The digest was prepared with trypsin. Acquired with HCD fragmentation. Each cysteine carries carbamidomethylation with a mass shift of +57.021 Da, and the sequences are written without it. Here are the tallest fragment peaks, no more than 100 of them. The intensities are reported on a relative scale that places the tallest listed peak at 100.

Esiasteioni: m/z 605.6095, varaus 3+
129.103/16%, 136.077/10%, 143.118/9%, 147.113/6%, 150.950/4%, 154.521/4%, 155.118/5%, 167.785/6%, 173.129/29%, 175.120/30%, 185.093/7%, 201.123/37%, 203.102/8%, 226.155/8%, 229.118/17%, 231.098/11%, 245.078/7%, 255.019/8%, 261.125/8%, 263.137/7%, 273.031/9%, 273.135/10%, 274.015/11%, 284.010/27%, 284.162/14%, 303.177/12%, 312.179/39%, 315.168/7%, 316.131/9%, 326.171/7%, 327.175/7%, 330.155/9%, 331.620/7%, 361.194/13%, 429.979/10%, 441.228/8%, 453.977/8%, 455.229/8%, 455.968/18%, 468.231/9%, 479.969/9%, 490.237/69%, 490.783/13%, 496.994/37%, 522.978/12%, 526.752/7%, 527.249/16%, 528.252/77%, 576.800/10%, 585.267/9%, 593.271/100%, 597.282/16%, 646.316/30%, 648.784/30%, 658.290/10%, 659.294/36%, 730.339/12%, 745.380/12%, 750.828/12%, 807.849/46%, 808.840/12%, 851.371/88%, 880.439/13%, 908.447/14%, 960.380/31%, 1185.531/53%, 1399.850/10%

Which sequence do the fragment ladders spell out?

The precursor's neutral mass is 1813.807 Da, given m/z 605.6095 and charge 3+.

y ladder, starting at 19.018 for water plus a proton, read from the C-terminus:
y1 175.120: +156.102 = R
y2 312.179: +137.059 = H
y3 441.228: +129.049 = E
y4 528.252: +87.024 = S
y5 659.294: +131.042 = M
y6 730.339: +71.045 = A
y8 960.380: +230.041 = possibly D + D
y10 1185.531: +225.151 = possibly K + P (order not shown)
Difference between MH+ and the last y ion: 629.28 = a stretch that the mass alone does not identify

b series (read from the N-terminus; start 1.007, a proton):
b2 201.123: +200.116 = possibly L/I + S, or T + V (order not shown)
b3 315.168: +114.045 = N

Given the precursor mass, the b ion at 315.168 and the y ion at 1185.531 break bonds that are 315.12 apart: possibly E + W (order not shown)

These steps get as far as <200.116>N<315.12><225.151><230.041>AMSEHR, leaving the gaps open.

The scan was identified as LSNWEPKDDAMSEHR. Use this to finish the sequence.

LS weighs 200.116, for the gap of 200.116.
WE weighs 315.122, for the gap of 315.12.
PK weighs 225.148, for the gap of 225.151.
DD weighs 230.054, for the gap of 230.041.
The whole peptide comes to 1813.805 Da, against 1813.807 measured.

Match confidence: 99%
Annotated peaks: a2 173.129; y1 175.120; b2 201.123; internal PK 226.155; y2 312.179; b3 315.168; internal WE 316.131; y5^2+ 330.155; y3 441.228; internal PKDDA 527.249; y4 528.252; y10^2+ 593.271; y11-H2O^2+ 648.784; internal PKDDAM 658.290; y5 659.294; y6 730.339; y12^2+ 750.828; y13^2+ 807.849; y14^2+ 851.371; y8 960.380; y10 1185.531